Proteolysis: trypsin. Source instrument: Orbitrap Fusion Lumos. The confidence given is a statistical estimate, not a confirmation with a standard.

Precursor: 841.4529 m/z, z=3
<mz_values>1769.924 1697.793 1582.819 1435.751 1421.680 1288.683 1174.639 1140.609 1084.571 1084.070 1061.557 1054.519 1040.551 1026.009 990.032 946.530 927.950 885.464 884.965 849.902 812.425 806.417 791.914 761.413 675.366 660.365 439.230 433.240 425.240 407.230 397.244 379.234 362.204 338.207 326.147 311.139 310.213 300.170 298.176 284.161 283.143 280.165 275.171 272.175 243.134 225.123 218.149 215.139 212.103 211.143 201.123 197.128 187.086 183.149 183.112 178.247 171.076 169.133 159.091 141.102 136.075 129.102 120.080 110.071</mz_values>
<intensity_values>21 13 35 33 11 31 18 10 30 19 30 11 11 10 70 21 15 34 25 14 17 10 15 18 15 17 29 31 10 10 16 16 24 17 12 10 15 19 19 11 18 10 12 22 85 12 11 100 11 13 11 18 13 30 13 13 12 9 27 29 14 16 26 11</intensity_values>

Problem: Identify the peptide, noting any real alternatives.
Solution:
1. ELISTPISVFFNIDK[+57.0215]TNIASQK [very likely, 90%]

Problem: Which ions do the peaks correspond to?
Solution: 120.080 imm. F, 129.102 y1-H2O, 183.112 internal-IS-H2O, 183.149 internal-PI-CO, 201.123 internal-IS, 211.143 internal-PI, 215.139 a2, 225.123 b2-H2O, 243.134 b2, 275.171 y2, 280.165 internal-PIS-H2O, 298.176 internal-PIS, 338.207 b3-H2O, 362.204 y3, 397.244 internal-PISV, 425.240 b4-H2O, 433.240 y4, 660.365 y6, 761.413 y7, 791.914 y13^2+, 884.965 y15^2+, 885.464 y15^2+ 13C, 946.530 y8, 990.032 y17^2+, 1040.551 y18^2+, 1061.557 y9, 1084.070 y19^2+, 1084.571 y19^2+ 13C, 1140.609 y20^2+, 1174.639 y10, 1288.683 y11, 1435.751 y12, 1582.819 y13